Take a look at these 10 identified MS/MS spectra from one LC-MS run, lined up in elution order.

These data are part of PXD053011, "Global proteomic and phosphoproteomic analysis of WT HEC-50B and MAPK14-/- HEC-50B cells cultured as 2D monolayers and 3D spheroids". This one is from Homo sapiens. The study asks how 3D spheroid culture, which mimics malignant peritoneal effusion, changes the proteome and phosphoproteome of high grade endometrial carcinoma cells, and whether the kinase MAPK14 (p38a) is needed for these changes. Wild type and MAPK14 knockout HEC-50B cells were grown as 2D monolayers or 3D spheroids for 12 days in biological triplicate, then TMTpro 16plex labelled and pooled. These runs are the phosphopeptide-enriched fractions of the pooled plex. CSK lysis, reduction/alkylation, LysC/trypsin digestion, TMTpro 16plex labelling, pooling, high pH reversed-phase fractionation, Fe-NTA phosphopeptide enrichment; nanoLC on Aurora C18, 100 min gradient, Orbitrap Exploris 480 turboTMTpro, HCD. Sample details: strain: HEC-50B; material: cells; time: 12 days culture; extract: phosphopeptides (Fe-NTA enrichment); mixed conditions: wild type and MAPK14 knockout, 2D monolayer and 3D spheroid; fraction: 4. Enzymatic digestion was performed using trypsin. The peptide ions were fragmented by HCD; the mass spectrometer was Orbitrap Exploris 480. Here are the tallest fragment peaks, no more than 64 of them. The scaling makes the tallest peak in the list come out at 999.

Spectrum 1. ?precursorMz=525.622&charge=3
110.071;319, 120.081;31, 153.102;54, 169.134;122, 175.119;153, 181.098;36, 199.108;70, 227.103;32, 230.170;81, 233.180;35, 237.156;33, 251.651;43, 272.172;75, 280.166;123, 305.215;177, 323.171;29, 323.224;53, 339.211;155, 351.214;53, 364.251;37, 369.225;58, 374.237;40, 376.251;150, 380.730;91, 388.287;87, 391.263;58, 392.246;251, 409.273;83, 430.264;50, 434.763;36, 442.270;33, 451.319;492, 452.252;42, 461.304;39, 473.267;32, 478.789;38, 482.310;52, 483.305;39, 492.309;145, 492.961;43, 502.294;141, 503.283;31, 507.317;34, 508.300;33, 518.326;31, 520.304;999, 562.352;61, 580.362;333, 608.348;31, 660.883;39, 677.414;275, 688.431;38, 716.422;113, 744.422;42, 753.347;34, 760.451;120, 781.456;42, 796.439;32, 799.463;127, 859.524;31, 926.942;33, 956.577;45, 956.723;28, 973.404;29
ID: [+304.2071]-SQPVT[+79.9663]PEK[+304.2071] picked at isotope +1 (99%)
Explained peaks: 451.319 is y1; 580.362 is y2; 677.414 is y3; 339.211 is y3 2+; 392.246 is b1; 520.304 is b2; 716.422 is b4; 562.352 is y2-H2O; 760.451 is y4-H3PO4; 380.730 is y4-H3PO4 2+; 859.524 is y5-H3PO4; 430.264 is y5-H3PO4 2+; 956.577 is y6-H3PO4; 478.789 is y6-H3PO4 2+; 502.294 is b2-H2O; 503.283 is b2-NH3; 799.463 is b5-H3PO4; 364.251 is a1; 492.309 is a2; 688.431 is a4; 199.108 is int PE-CO; 227.103 is int PE; 305.215 is whole tag

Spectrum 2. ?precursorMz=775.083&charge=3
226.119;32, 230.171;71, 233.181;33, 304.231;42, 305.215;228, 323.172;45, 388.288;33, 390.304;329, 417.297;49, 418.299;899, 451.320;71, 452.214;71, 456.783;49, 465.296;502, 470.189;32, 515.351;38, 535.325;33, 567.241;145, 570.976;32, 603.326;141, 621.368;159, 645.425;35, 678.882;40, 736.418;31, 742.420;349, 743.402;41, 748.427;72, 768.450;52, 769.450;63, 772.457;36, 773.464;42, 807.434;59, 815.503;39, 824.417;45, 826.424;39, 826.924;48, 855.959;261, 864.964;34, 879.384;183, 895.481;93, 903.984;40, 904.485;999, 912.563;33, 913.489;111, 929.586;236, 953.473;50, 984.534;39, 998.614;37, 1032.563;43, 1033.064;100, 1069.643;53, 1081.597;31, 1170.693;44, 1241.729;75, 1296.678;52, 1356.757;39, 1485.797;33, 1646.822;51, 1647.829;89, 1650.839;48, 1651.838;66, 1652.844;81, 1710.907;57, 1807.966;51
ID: [+304.2071]-LPPQEDATAS[+79.9663]PPRQK[+304.2071] (99%)
Explained peaks: 451.320 is y1; 929.586 is y5; 465.296 is y5 2+; 953.473 is y14 2+; 418.299 is b1; 515.351 is b2; 984.534 is b6; 815.503 is y4-NH3; 912.563 is y5-NH3; 456.783 is y5-NH3 2+; 998.614 is y6-H3PO4; 1069.643 is y7-H3PO4; 535.325 is y7-H3PO4 2+; 1170.693 is y8-H3PO4; 1241.729 is y9-H3PO4; 621.368 is y9-H3PO4 2+; 1356.757 is y10-H3PO4; 678.882 is y10-H3PO4 2+; 1485.797 is y11-H3PO4; 743.402 is y11-H3PO4 2+; 807.434 is y12-H3PO4 2+; 1710.907 is y13-H3PO4; 855.959 is y13-H3PO4 2+; 1807.966 is y14-H3PO4; 904.485 is y14-H3PO4 2+; 1296.678 is b10-H3PO4; 390.304 is a1; 742.420 is prec-H3PO4 3+; 226.119 is int PQ; 323.172 is int PPQ; 452.214 is int PPQE; 470.189 is int PQED; 567.241 is int PPQED; 305.215 is whole tag

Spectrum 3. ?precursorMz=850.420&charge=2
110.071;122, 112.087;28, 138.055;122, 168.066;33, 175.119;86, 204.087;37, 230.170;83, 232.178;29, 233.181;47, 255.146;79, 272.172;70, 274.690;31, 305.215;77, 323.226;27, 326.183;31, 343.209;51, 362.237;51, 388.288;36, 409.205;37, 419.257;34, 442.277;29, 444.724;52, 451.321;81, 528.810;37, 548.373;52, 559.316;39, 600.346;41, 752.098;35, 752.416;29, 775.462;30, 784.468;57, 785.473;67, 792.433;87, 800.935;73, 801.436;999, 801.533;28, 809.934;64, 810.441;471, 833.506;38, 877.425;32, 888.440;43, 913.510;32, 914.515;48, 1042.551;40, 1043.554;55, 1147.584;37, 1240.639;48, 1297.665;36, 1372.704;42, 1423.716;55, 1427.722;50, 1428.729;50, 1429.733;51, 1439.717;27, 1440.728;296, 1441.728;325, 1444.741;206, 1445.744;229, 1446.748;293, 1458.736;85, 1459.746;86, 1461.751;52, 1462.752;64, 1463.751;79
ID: [+304.2071]-GGAS[+79.9663]EEALSAVAPR picked at isotope +1 (90%)
Explained peaks: 175.119 is y1; 272.172 is y2; 343.209 is y3; 442.277 is y4; 600.346 is y6; 784.468 is y8; 913.510 is y9; 1042.551 is y10; 362.237 is b1; 419.257 is b2; 255.146 is y2-NH3; 326.183 is y3-NH3; 559.316 is b4-H3PO4; 888.440 is b7-H3PO4; 800.935 is prec-H3PO4 2+; 112.087 is R-NH3 immonium; 305.215 is whole tag; 785.473 is y8 isotope; 801.436 is prec-H3PO4 2+ isotope; 914.515 is y9 isotope; 1043.554 is y10 isotope

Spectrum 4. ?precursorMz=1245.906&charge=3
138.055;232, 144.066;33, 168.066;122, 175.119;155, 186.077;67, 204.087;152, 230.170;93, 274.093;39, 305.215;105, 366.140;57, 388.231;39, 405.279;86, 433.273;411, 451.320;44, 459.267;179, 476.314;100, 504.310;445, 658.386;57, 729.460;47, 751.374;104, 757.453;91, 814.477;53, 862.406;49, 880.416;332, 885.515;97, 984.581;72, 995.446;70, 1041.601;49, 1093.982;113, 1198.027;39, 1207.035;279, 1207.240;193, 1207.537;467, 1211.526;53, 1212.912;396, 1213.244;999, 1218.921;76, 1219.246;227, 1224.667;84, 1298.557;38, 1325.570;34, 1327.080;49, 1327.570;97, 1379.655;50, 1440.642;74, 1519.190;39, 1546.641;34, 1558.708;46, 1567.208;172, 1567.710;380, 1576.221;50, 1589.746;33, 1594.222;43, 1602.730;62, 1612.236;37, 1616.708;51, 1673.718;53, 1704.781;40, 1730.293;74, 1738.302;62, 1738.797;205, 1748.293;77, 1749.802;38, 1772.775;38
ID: [+304.2071]-QAPGVGAVGGGS[+79.9663]PEREEVGAGYNSEDEYEAAAAR picked at isotope +1 (99%)
Explained peaks: 175.119 is y1; 388.231 is y4; 459.267 is y5; 751.374 is y7; 880.416 is y8; 995.446 is y9; 1211.526 is y11; 1325.570 is y12; 1673.718 is y16; 1772.775 is y17; 1093.982 is y20 2+; 1207.035 is y22 2+; 433.273 is b1; 504.310 is b2; 658.386 is b4; 757.453 is b5; 814.477 is b6; 885.515 is b7; 984.581 is b8; 1041.601 is b9; 862.406 is y8-H2O; 1198.027 is y22-H2O 2+; 1298.557 is y25-H3PO4 2+; 1327.080 is y26-H3PO4 2+; 1440.642 is y29-H3PO4 2+; 1567.208 is y32-H3PO4 2+; 1602.730 is y33-H3PO4 2+; 1224.667 is b12-H3PO4; 1589.746 is b29-H3PO4 2+; 405.279 is a1; 476.314 is a2; 729.460 is a5; 1212.912 is prec-H3PO4 3+; 305.215 is whole tag; 1207.537 is y22 2+ isotope; 1213.244 is prec-H3PO4 3+ isotope; 1327.570 is y26-H3PO4 2+ isotope; 1567.710 is y32-H3PO4 2+ isotope

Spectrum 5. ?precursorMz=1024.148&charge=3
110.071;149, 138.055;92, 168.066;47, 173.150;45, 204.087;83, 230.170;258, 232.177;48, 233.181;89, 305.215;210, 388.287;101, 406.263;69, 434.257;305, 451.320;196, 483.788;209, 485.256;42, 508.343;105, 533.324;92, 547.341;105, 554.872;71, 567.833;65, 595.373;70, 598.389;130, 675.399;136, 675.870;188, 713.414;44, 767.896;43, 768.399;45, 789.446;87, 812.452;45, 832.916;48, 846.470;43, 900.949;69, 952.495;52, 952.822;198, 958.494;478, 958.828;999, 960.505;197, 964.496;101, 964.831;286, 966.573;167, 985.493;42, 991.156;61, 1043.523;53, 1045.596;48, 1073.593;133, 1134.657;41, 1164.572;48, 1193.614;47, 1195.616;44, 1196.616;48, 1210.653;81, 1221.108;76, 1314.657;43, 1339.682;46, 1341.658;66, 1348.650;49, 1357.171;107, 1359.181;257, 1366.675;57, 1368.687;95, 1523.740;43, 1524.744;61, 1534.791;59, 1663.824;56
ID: [+304.2071]-EIQNGNLHES[+79.9663]DSES[+79.9663]VPRDFK[+304.2071] picked at isotope +1 (95%)
Explained peaks: 451.320 is y1; 598.389 is y2; 713.414 is y3; 966.573 is y5; 483.788 is y5 2+; 533.324 is y6 2+; 434.257 is b1; 547.341 is b2; 675.399 is b3; 789.446 is b4; 846.470 is b5; 960.505 is b6; 1073.593 is b7; 1210.653 is b8; 1339.682 is b9; 1134.657 is y7-H3PO4; 567.833 is y7-H3PO4 2+; 675.870 is y9-H3PO4 2+; 1193.614 is b8-NH3; 1523.740 is b11-H3PO4; 406.263 is a1; 1045.596 is a7; 991.156 is prec-H3PO4 3+; 110.071 is H immonium; 305.215 is whole tag; 1524.744 is b11-H3PO4 isotope

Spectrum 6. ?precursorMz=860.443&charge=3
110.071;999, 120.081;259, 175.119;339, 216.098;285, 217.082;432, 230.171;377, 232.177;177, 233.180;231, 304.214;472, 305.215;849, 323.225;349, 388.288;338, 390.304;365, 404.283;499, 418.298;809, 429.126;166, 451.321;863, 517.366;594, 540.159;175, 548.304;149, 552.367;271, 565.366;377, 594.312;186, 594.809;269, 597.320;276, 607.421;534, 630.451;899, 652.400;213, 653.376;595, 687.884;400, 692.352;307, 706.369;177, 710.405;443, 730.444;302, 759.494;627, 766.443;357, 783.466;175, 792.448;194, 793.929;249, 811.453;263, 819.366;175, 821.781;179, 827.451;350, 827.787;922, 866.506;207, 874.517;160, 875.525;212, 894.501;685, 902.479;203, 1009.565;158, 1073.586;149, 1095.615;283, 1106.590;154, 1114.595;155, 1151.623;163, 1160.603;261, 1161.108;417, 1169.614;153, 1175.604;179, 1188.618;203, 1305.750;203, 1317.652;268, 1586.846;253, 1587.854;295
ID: [+304.2071]-IFSNQPDS[+79.9663]PISASQDK[+304.2071]R picked at isotope +1 (99%)
Explained peaks: 175.119 is y1; 607.421 is y2; 304.214 is y2 2+; 1095.615 is y7; 548.304 is y7 2+; 1305.750 is y9; 653.376 is y9 2+; 418.298 is b1; 565.366 is b2; 652.400 is b3; 766.443 is b4; 894.501 is b5; 1106.590 is b7; 687.884 is y10-H3PO4 2+; 1586.846 is y12-H3PO4; 793.929 is y12-H3PO4 2+; 1175.604 is b8-H3PO4; 390.304 is a1; 866.506 is a5; 827.451 is prec-H3PO4 3+; 120.081 is F immonium; 305.215 is whole tag; 827.787 is prec-H3PO4 3+ isotope; 1587.854 is y12-H3PO4 isotope

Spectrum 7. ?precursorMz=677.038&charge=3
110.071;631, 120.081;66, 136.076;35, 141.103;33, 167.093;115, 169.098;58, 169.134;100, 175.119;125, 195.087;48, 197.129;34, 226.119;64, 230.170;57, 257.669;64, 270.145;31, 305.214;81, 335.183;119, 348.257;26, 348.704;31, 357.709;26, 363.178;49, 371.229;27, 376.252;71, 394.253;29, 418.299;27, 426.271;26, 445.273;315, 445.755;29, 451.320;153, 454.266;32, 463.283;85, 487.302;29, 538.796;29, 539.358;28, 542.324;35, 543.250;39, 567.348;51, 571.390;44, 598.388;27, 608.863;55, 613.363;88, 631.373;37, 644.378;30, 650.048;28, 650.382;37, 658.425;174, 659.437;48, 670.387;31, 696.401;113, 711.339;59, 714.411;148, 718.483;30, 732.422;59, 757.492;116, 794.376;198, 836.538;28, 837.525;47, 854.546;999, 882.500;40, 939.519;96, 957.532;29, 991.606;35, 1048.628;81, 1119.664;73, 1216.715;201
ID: [+304.2071]-AS[+79.9663]PATPAGHPVSGLLLR picked at isotope +1 (98%)
Explained peaks: 175.119 is y1; 571.390 is y5; 658.425 is y6; 757.492 is y7; 854.546 is y8; 991.606 is y9; 1048.628 is y10; 1119.664 is y11; 1216.715 is y12; 608.863 is y12 2+; 376.252 is b1; 543.250 is b2; 711.339 is b4; 836.538 is y8-H2O; 837.525 is y8-NH3; 487.302 is y9-H2O 2+; 650.382 is y13-H2O 2+; 445.273 is b2-H3PO4; 542.324 is b3-H3PO4; 613.363 is b4-H3PO4; 714.411 is b5-H3PO4; 794.376 is b5-H2O; 882.500 is b7-H3PO4; 939.519 is b8-H3PO4; 538.796 is b9-H3PO4 2+; 348.257 is a1; 141.103 is int PA-CO; 167.093 is int GH-CO; 169.098 is int PA; 169.134 is int PV-CO; 195.087 is int GH; 197.129 is int PV; 226.119 is int PAG; 270.145 is int PAT; 363.178 is int PAGH; 371.229 is int SGLL; 454.266 is int PVSGL; 567.348 is int PVSGLL; 110.071 is H immonium; 305.214 is whole tag

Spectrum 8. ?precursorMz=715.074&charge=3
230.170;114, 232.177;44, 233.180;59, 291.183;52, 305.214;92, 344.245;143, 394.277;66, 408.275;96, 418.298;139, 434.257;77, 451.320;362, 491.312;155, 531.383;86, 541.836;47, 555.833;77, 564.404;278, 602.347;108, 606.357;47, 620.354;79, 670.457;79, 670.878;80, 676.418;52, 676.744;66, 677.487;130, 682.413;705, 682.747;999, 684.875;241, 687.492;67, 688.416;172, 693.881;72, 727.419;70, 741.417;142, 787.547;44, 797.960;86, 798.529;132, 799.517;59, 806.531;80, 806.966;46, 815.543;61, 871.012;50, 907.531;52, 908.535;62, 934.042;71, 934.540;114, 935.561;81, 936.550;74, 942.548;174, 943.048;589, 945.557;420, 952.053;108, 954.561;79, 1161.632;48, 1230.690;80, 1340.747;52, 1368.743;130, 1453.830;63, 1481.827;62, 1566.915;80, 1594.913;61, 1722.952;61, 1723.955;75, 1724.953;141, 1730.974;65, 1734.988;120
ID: [+304.2071]-IIRQPS[+79.9663]EEEIIK[+304.2071] (99%)
Explained peaks: 451.320 is y1; 564.404 is y2; 677.487 is y3; 806.531 is y4; 418.298 is b1; 531.383 is b2; 344.245 is b3 2+; 815.543 is b4; 408.275 is b4 2+; 1230.690 is y8-H3PO4; 670.457 is b3-NH3; 491.312 is b6-H3PO4 2+; 555.833 is b7-H3PO4 2+; 620.354 is b8-H3PO4 2+; 1368.743 is b9-H3PO4; 684.875 is b9-H3PO4 2+; 1481.827 is b10-H3PO4; 741.417 is b10-H3PO4 2+; 1594.913 is b11-H3PO4; 797.960 is b11-H3PO4 2+; 787.547 is a4; 682.413 is prec-H3PO4 3+; 305.214 is whole tag; 682.747 is prec-H3PO4 3+ isotope

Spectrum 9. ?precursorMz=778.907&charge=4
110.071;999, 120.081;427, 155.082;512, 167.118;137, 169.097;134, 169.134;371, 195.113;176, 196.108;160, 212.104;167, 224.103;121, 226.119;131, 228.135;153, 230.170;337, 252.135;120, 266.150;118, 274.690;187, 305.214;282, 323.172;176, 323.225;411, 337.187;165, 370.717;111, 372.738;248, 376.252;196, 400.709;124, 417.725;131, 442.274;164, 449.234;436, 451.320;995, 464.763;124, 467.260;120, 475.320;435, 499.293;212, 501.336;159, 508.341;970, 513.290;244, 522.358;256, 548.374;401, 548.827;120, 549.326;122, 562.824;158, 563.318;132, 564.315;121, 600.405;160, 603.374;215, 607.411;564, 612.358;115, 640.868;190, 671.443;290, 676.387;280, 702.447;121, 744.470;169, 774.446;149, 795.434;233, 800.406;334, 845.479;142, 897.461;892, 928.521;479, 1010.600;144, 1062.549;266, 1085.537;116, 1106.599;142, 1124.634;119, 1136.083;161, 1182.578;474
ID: [+304.2071]-AVQGGGAT[+79.9663]PVVGAVQGPVPGMPPMTQAPR picked at isotope +1 (90%)
Explained peaks: 800.406 is y7; 400.709 is y7 2+; 897.461 is y8; 449.234 is y8 2+; 1085.537 is y10; 1182.578 is y11; 376.252 is b1; 475.320 is b2; 603.374 is b3; 774.446 is b6; 845.479 is b7; 928.521 is b8-H3PO4; 1124.634 is b10-H3PO4; 228.135 is int VGA; 305.214 is whole tag

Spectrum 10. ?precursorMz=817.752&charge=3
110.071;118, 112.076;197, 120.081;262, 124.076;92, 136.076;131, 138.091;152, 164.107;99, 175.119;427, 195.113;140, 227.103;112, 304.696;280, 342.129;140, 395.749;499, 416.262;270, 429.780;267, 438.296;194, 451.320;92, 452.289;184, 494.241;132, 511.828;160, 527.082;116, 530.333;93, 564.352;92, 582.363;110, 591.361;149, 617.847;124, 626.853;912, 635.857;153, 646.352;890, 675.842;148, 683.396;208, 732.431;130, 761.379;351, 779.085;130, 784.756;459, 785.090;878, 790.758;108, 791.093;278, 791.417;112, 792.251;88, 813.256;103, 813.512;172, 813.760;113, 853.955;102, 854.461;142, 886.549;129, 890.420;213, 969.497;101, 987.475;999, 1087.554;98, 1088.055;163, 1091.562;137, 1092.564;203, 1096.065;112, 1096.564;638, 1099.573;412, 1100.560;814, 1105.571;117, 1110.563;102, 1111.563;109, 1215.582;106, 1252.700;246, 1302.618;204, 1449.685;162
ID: [+304.2071]-FRLS[+79.9663]LFSDLPEDTELQR picked at isotope +1 (99%)
Explained peaks: 175.119 is y1; 416.262 is y3; 646.352 is y5; 761.379 is y6; 890.420 is y7; 987.475 is y8; 494.241 is y8 2+; 1100.560 is y9; 1215.582 is y10; 1302.618 is y11; 1449.685 is y12; 304.696 is b2 2+; 675.842 is b8 2+; 591.361 is b2-NH3; 395.749 is b4-H3PO4 2+; 1252.700 is b8-H3PO4; 626.853 is b8-H3PO4 2+; 683.396 is b9-H3PO4 2+; 853.955 is b12-H3PO4 2+; 784.756 is prec-H3PO4 3+; 227.103 is int PE; 342.129 is int PED; 120.081 is F immonium; 785.090 is prec-H3PO4 3+ isotope; 854.461 is b12-H3PO4 2+ isotope